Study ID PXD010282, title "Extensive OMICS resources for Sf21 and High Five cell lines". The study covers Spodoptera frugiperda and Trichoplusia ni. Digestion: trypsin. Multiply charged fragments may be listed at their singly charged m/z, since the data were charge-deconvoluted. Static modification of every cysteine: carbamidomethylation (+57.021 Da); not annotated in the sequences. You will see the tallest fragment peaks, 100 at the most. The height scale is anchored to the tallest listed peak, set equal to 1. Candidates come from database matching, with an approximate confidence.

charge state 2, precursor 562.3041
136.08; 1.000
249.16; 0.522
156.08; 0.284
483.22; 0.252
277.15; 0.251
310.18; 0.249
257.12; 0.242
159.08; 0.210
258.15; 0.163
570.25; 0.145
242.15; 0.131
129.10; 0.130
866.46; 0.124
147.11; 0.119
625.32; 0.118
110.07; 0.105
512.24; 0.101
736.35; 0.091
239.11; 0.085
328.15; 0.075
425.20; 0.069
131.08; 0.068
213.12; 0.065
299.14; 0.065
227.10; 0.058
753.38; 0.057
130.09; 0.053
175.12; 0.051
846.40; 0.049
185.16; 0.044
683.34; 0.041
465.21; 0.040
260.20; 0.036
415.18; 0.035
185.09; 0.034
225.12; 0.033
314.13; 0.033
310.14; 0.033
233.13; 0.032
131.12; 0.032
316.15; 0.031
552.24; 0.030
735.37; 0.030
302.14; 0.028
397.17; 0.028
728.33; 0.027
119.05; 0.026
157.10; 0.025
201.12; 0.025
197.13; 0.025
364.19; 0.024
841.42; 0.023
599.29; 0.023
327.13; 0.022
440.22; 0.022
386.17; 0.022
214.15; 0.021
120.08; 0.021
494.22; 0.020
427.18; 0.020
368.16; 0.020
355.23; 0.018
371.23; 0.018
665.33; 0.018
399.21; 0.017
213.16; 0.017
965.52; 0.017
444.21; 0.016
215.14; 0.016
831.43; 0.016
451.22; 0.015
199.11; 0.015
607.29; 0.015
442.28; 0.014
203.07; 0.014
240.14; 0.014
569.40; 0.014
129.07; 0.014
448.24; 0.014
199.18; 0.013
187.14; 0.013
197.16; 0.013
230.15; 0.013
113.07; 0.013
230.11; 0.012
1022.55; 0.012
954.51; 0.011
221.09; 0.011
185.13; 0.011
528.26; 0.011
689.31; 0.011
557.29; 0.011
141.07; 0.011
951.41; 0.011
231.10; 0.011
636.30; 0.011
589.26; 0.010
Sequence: TGVLQLSDYK (confident)
Chemical formula: C50H82N12O17
Monoisotopic mass: 1122.5921 Da
Precursor error: +1.4 ppm
Bonds covered: 9 of 9
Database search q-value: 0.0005
Protein: Leucine-rich repeat-containing protein 57 (LOC118262458, A0A2H1WH15)
Position in protein: 16-25
Neutral mass: 1122.594 Da
Residues the ladder does not order: none
Ions assigned: immonium Y at 136.08; y2+ at 310.18; b2+ at 159.08; b3+ at 258.15; internal LQ at 242.15; y1-H2O+ at 129.10; y7+ at 866.46; y1+ at 147.11; y5+ at 625.32; y4+ at 512.24; y6-NH3+ at 736.35; y3+ at 425.20; a2+ at 131.08; y6+ at 753.38; y1-NH3+ at 130.09; internal VL-CO at 185.16; internal LSD at 316.15; y6-H2O+ at 735.37; internal GV at 157.10; internal LS at 201.12; internal LQ-CO at 214.15; y4-H2O+ at 494.22; internal LQL at 355.23; b4+ at 371.23; internal VL at 213.16; internal QLSD at 444.21; internal SD at 203.07; b3-H2O+ at 240.14; a3+ at 230.15; y9+ at 1022.55; b2-H2O+ at 141.07